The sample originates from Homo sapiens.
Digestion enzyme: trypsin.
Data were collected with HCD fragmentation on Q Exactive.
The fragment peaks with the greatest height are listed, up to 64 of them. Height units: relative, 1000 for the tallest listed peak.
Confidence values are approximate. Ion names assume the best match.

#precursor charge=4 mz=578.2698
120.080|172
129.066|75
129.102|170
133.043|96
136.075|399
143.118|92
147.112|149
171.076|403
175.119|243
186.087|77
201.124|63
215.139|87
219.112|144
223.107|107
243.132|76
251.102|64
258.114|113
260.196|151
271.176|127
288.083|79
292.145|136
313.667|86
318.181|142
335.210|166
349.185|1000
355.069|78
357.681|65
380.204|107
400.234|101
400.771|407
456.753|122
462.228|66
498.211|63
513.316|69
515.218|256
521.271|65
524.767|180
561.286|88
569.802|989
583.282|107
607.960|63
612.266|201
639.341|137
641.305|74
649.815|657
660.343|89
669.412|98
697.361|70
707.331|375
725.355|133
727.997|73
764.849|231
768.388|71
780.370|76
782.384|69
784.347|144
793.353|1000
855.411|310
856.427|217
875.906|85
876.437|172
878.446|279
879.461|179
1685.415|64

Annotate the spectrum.
175.119 → y1
400.234 → y3
513.316 → y4
669.412 → y5
335.210 → y5^2+
456.753 → y7^2+
521.271 → y8^2+
569.802 → y9^2+
380.204 → y9^3+
649.815 → y10^2+
707.331 → y11^2+
764.849 → y12^2+
793.353 → y13^2+
727.997 → y18^3+
129.066 → b2
515.218 → b5
258.114 → b5^2+
612.266 → b6
725.355 → b7
782.384 → b8
561.286 → y9-17^2+
641.305 → y10-17^2+
784.347 → y13-18^2+
498.211 → b10-17^2+
697.361 → a7
288.083 → internal GN(deam)D
133.043 → immonium C(cam)

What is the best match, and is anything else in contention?
AGDRDPLGN(deam)DC(cam)PEQDRLPQR
Conf.: 99%
Close rivals: none in contention

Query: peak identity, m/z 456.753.
The ion at m/z 456.753 is y7^2+, corresponding to the last 7 residues (QDRLPQR), charge 2+.

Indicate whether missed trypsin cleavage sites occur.
Count: 2. Location: after R4 and R16.